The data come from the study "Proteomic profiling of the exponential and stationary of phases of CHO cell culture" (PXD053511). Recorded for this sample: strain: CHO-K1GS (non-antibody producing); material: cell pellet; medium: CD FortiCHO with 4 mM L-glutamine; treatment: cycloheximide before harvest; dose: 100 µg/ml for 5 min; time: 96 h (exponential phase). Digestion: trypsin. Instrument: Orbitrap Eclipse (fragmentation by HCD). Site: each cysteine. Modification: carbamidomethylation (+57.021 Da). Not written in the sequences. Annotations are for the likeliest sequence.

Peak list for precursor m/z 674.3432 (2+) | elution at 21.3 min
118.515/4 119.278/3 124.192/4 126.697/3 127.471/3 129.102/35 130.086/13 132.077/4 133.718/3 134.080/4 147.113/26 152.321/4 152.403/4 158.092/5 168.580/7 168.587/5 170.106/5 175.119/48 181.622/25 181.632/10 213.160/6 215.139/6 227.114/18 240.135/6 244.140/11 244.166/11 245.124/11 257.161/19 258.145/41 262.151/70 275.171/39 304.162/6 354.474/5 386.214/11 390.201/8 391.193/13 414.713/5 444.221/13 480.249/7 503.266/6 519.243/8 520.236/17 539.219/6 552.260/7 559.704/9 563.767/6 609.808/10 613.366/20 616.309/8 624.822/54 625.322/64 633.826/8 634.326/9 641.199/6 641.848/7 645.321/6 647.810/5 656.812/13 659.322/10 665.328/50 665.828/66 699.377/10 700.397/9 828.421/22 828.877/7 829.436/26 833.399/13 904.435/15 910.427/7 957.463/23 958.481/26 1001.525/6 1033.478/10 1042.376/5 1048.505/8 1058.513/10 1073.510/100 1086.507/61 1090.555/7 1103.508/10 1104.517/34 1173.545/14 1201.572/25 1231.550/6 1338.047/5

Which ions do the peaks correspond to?
  129.102 y(1)-H2O
  130.086 y(1)-NH3
  147.113 y(1)
  257.161 y(2)-H2O
  258.145 y(2)-NH3
  275.171 y(2)
  390.201 y(3)
  519.243 y(4)
  613.366 b(5)
  665.328 precursor-H2O++
  665.828 precursor-NH3++
  700.397 b(6)
  829.436 b(7)
  958.481 b(8)
  1073.510 b(9)
  1201.572 b(10)

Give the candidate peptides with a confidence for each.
{"RITELSEEDQK": "high, 99%"}
Likely also present: SRAEAALEEESR [z=2] - y(1) 175.119, b(2) 244.140, y(2) 262.151, y(3) 391.193, b(4) 444.221, y(4) 520.236, b(7) 699.377, b(8) 828.421, y(7) 833.399, y(8) 904.435, b(9) 957.463, y(9) 1033.478, b(10) 1086.507, y(10) 1104.517, b(11) 1173.545